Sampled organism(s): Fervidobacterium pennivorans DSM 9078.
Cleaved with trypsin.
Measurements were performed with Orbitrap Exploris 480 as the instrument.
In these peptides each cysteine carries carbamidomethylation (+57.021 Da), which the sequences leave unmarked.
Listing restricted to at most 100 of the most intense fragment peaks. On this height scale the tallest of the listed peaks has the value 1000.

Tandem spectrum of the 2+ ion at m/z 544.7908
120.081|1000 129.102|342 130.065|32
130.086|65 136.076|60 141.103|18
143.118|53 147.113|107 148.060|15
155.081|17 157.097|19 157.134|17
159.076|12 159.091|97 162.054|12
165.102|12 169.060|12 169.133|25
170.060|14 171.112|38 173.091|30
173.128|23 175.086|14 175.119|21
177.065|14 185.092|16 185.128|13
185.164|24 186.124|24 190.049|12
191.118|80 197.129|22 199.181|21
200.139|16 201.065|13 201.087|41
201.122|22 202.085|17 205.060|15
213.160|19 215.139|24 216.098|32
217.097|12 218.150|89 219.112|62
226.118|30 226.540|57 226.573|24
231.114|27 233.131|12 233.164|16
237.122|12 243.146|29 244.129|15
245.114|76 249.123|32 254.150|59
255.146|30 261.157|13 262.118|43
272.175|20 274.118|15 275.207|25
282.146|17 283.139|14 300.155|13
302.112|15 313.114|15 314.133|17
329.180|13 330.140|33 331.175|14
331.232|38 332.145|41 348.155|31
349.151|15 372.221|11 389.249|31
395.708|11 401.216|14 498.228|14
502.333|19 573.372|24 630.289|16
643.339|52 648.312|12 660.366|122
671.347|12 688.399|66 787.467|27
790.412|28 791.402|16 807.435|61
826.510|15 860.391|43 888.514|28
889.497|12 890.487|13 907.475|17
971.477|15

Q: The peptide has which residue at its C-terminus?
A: Lysine, K.

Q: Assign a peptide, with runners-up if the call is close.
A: (pyro)-QGIFNSQIAK
ID confidence: secure

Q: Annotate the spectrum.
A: 120.081 (imm. F); 129.102 (y1-H2O); 660.366 (y6); 147.113 (y1); 218.150 (y2); 130.086 (y1-NH3); 807.435 (y7); 254.150 (a3); 143.118 (GI-CO internal); 643.339 (y6-NH3); 262.118 (FN internal); 171.112 (GI internal); 331.232 (y3); 330.140 (NSQ internal); 216.098 (SQ internal); 790.412 (y7-NH3); 201.122 (y2-NH3); 282.146 (b3); 157.134 (IA-CO internal); 200.139 (y2-H2O); 233.164 (IF-CO internal); 630.289 (b6); 349.151 (FNS internal); 329.180 (SQI internal); 261.157 (IF internal); 185.128 (IA internal); 169.060 (b2); 395.708 (y7-NH3++)

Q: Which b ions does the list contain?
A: b2, b3 and b6.

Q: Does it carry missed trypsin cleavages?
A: No site was missed.

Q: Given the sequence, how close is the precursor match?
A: +0.8 ppm, based on a calculated m/z of 544.7904.